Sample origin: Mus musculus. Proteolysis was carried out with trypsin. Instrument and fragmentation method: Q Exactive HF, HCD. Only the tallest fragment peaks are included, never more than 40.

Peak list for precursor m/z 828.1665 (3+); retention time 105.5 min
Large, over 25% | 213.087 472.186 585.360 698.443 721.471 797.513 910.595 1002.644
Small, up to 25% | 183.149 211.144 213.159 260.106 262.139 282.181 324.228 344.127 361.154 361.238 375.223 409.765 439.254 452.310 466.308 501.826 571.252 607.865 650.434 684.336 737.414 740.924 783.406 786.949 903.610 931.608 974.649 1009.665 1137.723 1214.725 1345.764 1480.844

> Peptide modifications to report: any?
No, none.

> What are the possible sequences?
{"PLARLVAPLAPDMQVLVIPLLDK": "99%"}

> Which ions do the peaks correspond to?
* 183.149 = a2
* 211.144 = b2
* 213.087 = int(PD)
* 213.159 = int(LV)
* 260.106 = int(MQ)
* 262.139 = y2
* 282.181 = b3
* 324.228 = int(IPL)
* 344.127 = int(PDM)
* 361.238 = b7 2+
* 375.223 = y3
* 409.765 = b8 2+
* 439.254 = int(PLLD)
* 466.308 = b9 2+
* 472.186 = int(PDMQ)
* 501.826 = b10 2+
* 571.252 = int(PDMQV)
* 585.360 = y5
* 607.865 = b12 2+
* 650.434 = b6
* 684.336 = int(PDMQVL)
* 698.443 = y6
* 721.471 = b7
* 737.414 = b14 2+
* 740.924 = y13 2+
* 786.949 = b15 2+
* 797.513 = y7
* 903.610 = a9
* 910.595 = y8
* 931.608 = b9
* 974.649 = a10
* 1002.644 = b10
* 1009.665 = y9
* 1137.723 = y10
* 1214.725 = b12
* 1345.764 = b13
* 1480.844 = y13

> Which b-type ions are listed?
b2, b3, b6, b7, b8, b9, b10, b12, b13, b14 and b15.